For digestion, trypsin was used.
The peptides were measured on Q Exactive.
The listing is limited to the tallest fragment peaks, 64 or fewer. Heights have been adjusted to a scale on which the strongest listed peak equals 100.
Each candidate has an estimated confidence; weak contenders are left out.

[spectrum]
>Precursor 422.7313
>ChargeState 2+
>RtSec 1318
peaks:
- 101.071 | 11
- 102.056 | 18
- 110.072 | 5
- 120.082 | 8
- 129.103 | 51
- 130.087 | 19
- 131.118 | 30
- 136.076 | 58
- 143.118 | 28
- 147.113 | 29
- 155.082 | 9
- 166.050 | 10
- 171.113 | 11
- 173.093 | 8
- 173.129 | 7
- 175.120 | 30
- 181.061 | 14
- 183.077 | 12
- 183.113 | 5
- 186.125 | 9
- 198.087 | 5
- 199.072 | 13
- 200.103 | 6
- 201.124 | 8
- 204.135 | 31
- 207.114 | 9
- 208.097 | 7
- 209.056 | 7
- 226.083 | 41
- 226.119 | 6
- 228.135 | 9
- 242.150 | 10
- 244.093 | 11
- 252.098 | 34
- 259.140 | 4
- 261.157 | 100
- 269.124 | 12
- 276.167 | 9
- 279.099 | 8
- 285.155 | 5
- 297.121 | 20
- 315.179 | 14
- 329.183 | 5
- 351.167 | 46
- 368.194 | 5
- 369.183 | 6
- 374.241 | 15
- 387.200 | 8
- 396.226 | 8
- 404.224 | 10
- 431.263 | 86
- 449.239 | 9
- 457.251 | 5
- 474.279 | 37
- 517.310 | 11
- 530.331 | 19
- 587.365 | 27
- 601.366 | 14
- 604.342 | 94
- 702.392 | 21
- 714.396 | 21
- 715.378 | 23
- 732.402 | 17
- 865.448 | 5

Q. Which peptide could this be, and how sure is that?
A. ENAVGIGGK (confidence 99%)

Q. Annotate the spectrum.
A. 147.113 -> y1+, 204.135 -> y2+, 261.157 -> y3+, 374.241 -> y4+, 431.263 -> y5+, 530.331 -> y6+, 601.366 -> y7+, 244.093 -> b2+, 129.103 -> y1-H2O+, 130.087 -> y1-NH3+, 186.125 -> y2-H2O+, 226.083 -> b2-H2O+, 297.121 -> b3-H2O+, 102.056 -> a1+, 228.135 -> int AVG, 285.155 -> int NAV
Another precursor seems to contribute: LQSLQTR/2 at m/z 423.25, with 175.120 -> y1+, 242.150 -> b2+, 276.167 -> y2+, 329.183 -> b3+, 404.224 -> y3+, 517.310 -> y4+, 604.342 -> y5+, 732.402 -> y6+